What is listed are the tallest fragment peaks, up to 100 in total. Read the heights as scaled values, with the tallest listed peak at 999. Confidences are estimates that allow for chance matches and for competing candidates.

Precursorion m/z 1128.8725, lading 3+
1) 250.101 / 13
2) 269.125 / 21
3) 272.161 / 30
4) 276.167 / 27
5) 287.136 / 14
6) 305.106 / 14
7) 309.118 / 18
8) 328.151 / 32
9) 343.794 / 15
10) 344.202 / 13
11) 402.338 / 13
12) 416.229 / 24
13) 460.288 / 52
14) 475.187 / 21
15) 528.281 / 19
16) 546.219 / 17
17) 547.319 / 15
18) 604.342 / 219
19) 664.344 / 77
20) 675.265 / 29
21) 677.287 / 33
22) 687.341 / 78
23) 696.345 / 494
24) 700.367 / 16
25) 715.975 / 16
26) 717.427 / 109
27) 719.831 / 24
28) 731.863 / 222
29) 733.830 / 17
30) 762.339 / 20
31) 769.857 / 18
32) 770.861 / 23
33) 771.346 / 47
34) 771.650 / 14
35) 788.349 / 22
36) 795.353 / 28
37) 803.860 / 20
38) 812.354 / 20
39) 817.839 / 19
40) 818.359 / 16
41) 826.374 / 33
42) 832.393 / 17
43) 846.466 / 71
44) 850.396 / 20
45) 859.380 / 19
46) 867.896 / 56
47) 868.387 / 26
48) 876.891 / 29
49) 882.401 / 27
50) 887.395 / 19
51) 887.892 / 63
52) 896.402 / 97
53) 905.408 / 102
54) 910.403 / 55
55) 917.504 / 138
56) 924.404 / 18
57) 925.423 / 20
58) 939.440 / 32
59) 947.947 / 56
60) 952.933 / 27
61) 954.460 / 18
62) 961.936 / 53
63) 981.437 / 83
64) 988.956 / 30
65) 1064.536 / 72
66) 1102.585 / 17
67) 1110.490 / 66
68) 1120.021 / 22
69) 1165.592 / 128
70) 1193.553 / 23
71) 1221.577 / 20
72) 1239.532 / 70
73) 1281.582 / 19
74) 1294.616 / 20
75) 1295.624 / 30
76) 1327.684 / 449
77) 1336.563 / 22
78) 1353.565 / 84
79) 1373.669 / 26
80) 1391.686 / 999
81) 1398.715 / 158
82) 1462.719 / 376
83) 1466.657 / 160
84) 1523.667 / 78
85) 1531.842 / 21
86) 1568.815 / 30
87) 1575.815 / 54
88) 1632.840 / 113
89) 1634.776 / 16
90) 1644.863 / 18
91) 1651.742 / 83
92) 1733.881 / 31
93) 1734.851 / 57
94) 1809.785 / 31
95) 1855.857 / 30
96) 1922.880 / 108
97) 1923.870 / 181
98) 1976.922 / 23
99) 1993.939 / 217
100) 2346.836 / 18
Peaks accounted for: int. GQT-18 = 269.13, int. TGI = 272.16, y2 = 276.17, int. GQT = 287.14, int. PET = 328.15, y4 = 460.29, int. PETM(ox) = 475.19, int. PETM(ox)A = 546.22, y5 = 547.32, y6 = 604.34, y13-64^2 = 664.34, int. PETM(ox)AE = 675.27, b12^2 = 677.29, y13-18^2 = 687.34, y13^2 = 696.35, y7 = 717.43, y14^2 = 731.86, b13^2 = 733.83, b14^2 = 762.34, b15^2 = 826.37, y8 = 846.47, b16-18^2 = 867.90, b16-17^2 = 868.39, b16^2 = 876.89, b17-18^2 = 896.40, b17^2 = 905.41, b8 = 910.40, y9 = 917.50, b18-18^2 = 952.93, b18^2 = 961.94, b9 = 981.44, b19-17^2 = 988.96, y10 = 1064.54, b10 = 1110.49, y11 = 1165.59, b11 = 1239.53, y12 = 1294.62, y12 M+1 = 1295.62, y13-64 = 1327.68, b12-17 = 1336.56, b12 = 1353.57, y13-18 = 1373.67, y13 = 1391.69, y14-64 = 1398.72, y14 = 1462.72, b13 = 1466.66, b14 = 1523.67, y15 = 1575.82, y16 = 1632.84, b15 = 1651.74, y17 = 1733.88, b17 = 1809.79, b18 = 1922.88, b18 M+1 = 1923.87, b19-17 = 1976.92, b19 = 1993.94
Match: WSGIEAEHAEENLGQTGIAPETM(ox)AEIGSALTR
Probability: 0.99
PTMs: oxidation on M23
Elemental formula: C143H226N40O53S
Intensity explained: 85%
Backbone bonds with an ion: 22 of 31
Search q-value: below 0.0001
Species: Paracoccus denitrificans

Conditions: In terms of species, the sample is from Paracoccus denitrificans SD1. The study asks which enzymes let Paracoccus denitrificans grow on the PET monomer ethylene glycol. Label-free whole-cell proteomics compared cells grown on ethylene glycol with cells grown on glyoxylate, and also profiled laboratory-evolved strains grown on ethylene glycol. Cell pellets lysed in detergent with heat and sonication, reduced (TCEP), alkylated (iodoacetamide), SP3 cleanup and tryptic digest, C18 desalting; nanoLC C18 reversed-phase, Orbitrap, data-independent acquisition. Sample conditions: material: cells. Digestion: trypsin. Instrument used: Orbitrap Exploris 480. Fragmentation used: HCD.